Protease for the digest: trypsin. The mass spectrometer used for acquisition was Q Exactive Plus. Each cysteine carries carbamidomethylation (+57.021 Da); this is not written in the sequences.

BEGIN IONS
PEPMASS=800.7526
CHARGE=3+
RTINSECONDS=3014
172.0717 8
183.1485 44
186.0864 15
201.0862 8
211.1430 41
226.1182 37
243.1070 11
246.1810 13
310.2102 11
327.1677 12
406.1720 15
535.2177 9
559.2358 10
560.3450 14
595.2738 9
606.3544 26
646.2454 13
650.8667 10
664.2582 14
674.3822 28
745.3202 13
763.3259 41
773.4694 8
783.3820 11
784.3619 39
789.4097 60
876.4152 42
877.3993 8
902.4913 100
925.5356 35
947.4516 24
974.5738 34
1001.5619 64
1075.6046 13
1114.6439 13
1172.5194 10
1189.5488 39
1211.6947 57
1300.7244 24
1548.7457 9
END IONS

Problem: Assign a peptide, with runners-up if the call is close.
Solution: SGGGFEEVIANQPLVIDNGTGVVK
Match confidence: 0.99
Alternative assignments: n/a

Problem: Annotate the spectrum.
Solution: 902.4913 -> y9+, 1001.5619 -> y10+, 789.4097 -> y8+, 1211.6947 -> y12+, 183.1485 -> int. PL-CO, 876.4152 -> b9+, 211.1430 -> int. PL, 763.3259 -> b8+, 1189.5488 -> b12+, 226.1182 -> int. QP, 674.3822 -> y7+, 606.3544 -> y12++, 947.4516 -> b10+, 186.0864 -> int. AN, 406.1720 -> b5+, 560.3450 -> y6+, 664.2582 -> b7+, 745.3202 -> b8-H2O+, 1114.6439 -> y11+, 246.1810 -> y2+, 646.2454 -> b7-H2O+, 243.1070 -> int. NQ, 310.2102 -> int. PLV, 1172.5194 -> b12-NH3+, 535.2177 -> b6+, 172.0717 -> int. NG